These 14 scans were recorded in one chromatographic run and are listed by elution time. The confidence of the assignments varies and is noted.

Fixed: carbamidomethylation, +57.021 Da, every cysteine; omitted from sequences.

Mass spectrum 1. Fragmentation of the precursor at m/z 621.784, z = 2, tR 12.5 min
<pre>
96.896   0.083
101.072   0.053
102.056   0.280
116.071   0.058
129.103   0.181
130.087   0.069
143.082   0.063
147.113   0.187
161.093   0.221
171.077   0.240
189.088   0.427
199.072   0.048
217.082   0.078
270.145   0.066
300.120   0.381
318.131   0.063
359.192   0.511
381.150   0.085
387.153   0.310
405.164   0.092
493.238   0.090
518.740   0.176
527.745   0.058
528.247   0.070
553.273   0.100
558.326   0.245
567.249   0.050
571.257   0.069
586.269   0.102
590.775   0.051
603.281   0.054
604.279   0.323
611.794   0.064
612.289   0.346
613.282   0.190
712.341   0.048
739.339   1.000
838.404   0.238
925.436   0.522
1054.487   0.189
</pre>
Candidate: unknown

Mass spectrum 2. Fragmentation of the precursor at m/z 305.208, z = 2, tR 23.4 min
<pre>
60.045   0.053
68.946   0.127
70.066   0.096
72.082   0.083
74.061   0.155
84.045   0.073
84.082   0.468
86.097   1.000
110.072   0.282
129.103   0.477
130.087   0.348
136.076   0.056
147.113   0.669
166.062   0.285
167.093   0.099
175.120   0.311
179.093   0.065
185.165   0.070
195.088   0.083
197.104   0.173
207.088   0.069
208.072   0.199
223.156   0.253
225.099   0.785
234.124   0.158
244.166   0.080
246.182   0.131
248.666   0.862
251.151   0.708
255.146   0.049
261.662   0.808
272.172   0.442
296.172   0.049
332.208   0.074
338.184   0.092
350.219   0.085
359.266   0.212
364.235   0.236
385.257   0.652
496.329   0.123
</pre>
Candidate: no confident match

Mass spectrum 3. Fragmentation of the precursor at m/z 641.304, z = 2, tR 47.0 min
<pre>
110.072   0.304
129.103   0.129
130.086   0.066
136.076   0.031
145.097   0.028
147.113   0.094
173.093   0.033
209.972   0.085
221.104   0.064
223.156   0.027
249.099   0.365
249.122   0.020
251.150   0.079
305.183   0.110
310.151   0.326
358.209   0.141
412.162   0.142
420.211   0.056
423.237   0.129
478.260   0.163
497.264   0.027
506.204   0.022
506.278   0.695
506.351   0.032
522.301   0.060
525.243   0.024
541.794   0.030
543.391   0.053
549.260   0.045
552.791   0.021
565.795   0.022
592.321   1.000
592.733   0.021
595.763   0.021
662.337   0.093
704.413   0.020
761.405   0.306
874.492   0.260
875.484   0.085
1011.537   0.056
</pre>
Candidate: no confident match

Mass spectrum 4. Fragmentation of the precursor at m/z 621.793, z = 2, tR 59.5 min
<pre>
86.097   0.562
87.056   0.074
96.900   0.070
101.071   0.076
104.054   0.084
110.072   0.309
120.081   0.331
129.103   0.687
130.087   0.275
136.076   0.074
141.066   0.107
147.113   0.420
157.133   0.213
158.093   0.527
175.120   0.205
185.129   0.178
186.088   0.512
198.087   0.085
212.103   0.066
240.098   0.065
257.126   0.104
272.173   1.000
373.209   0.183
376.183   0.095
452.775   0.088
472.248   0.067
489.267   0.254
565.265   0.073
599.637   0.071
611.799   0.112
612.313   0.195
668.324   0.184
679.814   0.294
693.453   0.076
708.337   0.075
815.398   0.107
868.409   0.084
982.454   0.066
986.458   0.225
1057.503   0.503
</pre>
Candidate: unidentified

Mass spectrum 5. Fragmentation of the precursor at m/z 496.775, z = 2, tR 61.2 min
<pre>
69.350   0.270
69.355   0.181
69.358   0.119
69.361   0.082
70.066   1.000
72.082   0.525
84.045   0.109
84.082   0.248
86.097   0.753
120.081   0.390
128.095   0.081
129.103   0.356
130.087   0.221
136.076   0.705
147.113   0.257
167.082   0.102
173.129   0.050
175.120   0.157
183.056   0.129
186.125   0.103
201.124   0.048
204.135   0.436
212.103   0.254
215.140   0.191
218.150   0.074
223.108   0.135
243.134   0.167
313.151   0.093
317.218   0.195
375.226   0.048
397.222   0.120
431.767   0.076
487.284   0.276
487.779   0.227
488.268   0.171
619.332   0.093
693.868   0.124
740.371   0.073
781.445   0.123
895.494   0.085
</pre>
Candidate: unknown

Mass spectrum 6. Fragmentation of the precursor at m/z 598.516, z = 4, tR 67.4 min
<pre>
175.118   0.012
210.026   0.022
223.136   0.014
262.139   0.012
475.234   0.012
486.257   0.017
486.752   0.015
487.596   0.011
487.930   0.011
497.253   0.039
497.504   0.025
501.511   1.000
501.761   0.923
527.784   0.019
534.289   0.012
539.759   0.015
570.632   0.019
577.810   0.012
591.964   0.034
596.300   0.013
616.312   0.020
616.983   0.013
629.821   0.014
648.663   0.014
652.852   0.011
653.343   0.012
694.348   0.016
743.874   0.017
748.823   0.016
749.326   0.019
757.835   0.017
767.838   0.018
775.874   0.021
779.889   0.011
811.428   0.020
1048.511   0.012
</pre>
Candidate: no confident match

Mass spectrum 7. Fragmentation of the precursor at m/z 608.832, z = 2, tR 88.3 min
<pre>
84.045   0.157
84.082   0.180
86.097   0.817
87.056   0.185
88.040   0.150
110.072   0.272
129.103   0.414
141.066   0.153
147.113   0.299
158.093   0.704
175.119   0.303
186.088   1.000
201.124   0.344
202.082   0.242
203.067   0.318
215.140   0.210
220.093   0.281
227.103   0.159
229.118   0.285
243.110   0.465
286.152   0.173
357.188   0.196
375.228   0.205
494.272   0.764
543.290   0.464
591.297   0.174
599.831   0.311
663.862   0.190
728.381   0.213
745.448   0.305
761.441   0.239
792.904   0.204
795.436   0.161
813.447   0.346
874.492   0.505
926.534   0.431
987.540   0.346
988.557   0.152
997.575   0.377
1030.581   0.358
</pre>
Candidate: ELERTLALANS
Conf.: fair, 70%
Other possibilities: NAGVEGSLIVEK at M+1 [speculative, 10%]
The evidence is split between these peptides.
Annotation for the leading candidate: immonium L/I (86.097), b8 (926.534), b9 (997.575), b7 (813.447), y2-17 (203.067), precursor-18^2 (599.831), y2 (220.093), y2-18 (202.082), a2 (215.140), immonium N (87.056), b7-18 (795.436), immonium E-18 (84.045), y1-18 (88.040)

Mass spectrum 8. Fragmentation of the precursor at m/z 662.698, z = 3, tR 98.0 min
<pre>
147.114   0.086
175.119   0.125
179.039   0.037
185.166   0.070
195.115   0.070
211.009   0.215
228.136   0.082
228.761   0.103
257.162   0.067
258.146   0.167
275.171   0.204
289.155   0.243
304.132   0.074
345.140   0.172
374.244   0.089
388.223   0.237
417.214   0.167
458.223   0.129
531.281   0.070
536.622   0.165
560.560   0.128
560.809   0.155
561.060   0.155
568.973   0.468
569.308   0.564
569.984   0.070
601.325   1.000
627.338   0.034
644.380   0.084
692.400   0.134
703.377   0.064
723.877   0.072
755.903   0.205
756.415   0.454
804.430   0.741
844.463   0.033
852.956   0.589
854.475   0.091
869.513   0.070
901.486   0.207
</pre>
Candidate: unknown

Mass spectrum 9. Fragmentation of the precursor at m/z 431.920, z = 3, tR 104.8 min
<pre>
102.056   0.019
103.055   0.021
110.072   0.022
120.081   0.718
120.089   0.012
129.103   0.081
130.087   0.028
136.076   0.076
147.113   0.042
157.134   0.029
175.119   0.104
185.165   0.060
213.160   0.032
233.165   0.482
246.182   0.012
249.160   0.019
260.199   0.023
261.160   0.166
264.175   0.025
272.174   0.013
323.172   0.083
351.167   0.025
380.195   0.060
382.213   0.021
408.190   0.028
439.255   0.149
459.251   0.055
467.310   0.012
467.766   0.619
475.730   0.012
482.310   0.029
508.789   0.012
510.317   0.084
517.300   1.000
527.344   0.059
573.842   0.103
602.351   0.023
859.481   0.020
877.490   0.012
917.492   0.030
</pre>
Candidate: no peptide assigned

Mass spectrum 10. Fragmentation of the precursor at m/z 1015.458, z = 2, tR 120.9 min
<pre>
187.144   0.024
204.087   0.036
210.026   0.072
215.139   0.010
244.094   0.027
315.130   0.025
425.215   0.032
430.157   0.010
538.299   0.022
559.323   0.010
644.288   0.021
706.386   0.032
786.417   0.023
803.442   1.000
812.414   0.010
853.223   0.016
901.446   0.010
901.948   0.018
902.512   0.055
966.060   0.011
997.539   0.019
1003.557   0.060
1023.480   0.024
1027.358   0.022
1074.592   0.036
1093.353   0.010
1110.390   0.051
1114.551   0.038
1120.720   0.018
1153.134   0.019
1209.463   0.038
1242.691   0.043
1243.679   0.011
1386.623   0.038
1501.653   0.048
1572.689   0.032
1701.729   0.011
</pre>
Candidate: no peptide assigned

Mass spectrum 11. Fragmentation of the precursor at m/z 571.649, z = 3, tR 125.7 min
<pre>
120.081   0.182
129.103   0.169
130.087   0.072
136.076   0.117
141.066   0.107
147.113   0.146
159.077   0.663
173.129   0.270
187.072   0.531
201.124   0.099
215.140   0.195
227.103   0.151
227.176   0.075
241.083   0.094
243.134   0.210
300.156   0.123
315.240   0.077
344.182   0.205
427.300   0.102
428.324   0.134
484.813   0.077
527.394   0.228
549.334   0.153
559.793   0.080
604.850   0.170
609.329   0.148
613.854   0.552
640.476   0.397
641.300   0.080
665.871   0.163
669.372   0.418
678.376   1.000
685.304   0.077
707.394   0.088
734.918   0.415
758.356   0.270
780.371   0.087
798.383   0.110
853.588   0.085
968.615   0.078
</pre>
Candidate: none found

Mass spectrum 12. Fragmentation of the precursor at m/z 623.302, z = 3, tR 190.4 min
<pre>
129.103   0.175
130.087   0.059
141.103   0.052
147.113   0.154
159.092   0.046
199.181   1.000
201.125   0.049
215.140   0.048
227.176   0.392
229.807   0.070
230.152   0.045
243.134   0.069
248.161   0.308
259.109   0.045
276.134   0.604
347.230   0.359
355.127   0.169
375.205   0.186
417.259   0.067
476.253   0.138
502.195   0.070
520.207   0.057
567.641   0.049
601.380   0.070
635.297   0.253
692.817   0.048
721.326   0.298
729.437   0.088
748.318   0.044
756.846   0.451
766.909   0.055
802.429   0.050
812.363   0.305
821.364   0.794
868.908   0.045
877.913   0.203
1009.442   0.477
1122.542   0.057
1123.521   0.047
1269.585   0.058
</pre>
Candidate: unidentified

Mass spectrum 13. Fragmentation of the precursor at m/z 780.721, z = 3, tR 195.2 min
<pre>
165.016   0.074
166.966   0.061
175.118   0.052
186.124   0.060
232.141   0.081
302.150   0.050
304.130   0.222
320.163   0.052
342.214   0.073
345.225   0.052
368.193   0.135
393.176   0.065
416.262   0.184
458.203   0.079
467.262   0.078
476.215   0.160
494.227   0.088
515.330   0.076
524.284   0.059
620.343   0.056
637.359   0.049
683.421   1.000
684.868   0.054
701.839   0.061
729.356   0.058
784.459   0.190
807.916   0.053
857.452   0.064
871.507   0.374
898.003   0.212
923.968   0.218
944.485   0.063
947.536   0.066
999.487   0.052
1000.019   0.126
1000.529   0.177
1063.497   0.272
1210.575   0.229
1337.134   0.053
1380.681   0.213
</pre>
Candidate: not identified

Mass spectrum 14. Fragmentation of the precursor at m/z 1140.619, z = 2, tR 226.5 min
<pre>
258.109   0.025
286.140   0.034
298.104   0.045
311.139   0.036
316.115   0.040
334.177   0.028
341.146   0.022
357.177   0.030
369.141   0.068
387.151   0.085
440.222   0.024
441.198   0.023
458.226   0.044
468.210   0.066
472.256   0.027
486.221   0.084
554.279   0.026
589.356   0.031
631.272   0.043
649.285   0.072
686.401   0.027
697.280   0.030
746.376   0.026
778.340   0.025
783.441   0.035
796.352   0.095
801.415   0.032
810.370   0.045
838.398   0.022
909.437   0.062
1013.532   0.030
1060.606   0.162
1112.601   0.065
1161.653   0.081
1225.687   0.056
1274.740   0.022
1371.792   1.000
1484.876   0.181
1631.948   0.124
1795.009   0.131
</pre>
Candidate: no peptide assigned

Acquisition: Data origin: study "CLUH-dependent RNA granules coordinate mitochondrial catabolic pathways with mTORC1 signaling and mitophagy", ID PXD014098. Sampled organism(s): Mus musculus. Recorded for this sample: material: primary hepatocytes; genotype: liver-specific Cluh knockout. Cleavage enzyme: trypsin. MS2 spectra: HCD, acquired on Q Exactive.